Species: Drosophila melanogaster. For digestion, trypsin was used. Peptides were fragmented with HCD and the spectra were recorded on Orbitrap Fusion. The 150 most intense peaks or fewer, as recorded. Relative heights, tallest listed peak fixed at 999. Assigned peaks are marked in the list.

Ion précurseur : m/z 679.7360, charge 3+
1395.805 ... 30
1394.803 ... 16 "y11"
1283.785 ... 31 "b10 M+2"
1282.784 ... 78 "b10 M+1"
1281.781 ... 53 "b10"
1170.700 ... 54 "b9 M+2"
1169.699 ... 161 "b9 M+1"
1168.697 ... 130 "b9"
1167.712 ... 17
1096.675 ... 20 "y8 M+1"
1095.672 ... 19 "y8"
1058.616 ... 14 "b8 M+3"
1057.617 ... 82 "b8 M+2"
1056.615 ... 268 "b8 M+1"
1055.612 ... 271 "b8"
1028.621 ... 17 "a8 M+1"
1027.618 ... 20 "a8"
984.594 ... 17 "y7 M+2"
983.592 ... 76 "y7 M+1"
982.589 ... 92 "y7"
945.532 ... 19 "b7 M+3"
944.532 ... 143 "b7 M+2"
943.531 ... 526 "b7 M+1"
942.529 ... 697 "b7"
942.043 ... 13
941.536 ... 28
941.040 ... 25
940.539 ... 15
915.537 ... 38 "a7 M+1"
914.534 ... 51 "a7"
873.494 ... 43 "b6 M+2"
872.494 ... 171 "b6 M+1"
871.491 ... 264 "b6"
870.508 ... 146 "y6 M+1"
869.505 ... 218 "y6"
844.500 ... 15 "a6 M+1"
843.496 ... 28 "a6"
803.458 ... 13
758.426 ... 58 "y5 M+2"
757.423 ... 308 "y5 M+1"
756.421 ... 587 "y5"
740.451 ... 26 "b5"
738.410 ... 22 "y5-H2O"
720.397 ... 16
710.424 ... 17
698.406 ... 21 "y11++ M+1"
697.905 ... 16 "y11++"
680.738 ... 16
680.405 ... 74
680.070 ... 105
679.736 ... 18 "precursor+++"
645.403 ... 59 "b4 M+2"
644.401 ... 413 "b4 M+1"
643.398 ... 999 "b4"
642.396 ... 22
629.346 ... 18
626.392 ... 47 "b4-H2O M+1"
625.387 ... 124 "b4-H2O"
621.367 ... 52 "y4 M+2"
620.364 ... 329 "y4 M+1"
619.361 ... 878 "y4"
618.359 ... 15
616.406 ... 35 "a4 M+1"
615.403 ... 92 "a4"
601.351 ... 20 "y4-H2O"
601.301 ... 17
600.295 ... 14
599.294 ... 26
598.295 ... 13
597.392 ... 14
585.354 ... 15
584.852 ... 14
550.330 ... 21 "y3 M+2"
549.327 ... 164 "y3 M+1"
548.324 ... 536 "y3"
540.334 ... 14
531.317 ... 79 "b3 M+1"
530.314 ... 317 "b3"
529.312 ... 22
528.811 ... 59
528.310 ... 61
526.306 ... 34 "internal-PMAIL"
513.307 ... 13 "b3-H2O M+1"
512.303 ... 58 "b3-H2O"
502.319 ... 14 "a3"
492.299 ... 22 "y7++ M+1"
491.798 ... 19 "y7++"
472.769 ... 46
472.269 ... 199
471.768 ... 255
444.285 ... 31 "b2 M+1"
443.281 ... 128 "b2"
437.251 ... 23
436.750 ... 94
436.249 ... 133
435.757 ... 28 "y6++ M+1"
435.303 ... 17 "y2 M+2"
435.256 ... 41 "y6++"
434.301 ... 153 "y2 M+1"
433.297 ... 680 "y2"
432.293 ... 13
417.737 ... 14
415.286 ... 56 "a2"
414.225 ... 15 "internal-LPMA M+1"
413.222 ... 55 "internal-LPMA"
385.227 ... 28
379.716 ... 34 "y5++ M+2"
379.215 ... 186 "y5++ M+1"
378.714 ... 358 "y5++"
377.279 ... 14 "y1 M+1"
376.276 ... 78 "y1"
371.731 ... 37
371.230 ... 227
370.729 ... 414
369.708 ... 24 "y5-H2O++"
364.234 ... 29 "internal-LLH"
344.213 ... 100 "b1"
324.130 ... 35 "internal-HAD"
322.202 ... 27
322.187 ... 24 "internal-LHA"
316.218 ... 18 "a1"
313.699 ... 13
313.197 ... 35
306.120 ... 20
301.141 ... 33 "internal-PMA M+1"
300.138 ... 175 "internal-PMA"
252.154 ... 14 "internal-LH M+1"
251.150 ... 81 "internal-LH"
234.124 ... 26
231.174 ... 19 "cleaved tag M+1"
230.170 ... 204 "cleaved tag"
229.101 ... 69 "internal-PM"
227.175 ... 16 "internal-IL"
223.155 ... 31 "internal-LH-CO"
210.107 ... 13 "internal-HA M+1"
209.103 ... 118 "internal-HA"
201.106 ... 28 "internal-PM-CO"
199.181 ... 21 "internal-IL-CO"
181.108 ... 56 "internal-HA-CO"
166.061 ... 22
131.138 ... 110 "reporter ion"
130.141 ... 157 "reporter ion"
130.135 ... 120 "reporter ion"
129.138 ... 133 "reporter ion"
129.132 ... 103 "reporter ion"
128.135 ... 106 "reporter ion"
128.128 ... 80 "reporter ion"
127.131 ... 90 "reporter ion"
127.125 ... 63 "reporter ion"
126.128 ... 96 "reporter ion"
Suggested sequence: (+229.16)-NVSLPMAILLHADGK(+229.16), firm, 99%
Mods: a TMT 6/10/11-plex tag on the N-terminus and a TMT 6/10/11-plex tag on K15 | Chemical formula: C86[13C]8H159N21[15N]2O24S | Bond coverage: 14 of 14 | Source protein: Bifunctional methylenetetrahydrofolate dehydrogenase/cyclohydrolase, mitochondrial (Nmdmc, Q04448) | Position in protein: 175-189 | Precursor neutral mass: 2036.186 Da | Stretches of unproven order: none